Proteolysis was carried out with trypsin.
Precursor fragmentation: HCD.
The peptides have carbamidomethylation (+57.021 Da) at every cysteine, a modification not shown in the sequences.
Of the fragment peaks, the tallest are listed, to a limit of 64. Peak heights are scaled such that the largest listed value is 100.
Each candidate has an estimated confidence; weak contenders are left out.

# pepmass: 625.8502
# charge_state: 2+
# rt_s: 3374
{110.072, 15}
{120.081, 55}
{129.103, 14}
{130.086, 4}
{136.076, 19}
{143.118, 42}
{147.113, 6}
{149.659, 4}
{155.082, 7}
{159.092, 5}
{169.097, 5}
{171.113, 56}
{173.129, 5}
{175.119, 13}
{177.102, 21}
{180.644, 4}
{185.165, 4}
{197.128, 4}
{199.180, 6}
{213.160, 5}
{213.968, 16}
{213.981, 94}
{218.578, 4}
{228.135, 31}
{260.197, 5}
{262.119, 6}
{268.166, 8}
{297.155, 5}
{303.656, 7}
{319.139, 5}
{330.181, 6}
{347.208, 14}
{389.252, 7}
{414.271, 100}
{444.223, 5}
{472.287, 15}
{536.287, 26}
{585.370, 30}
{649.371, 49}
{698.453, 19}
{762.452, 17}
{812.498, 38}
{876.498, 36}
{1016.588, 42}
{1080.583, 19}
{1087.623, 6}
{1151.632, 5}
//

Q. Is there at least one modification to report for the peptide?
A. Yes, as follows: oxidation on M8.

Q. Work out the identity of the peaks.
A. 120.08 Imm-F, 143.12 a2, 171.11 b2, 175.12 y1, 228.14 b3, 319.14 int(GFN), 389.25 y3, 472.29 y4-CH4SO, 536.29 y4, 585.37 y5-CH4SO, 649.37 y5, 698.45 y6-CH4SO, 762.45 y6, 812.50 y7-CH4SO, 876.50 y7, 1016.59 y9-CH4SO, 1080.58 y9, 1087.62 y10-CH4SO, 1151.63 y10

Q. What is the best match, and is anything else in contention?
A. VAGFNLLM[+15.9949]TLR
Probability: 99%
Alternative assignments: none close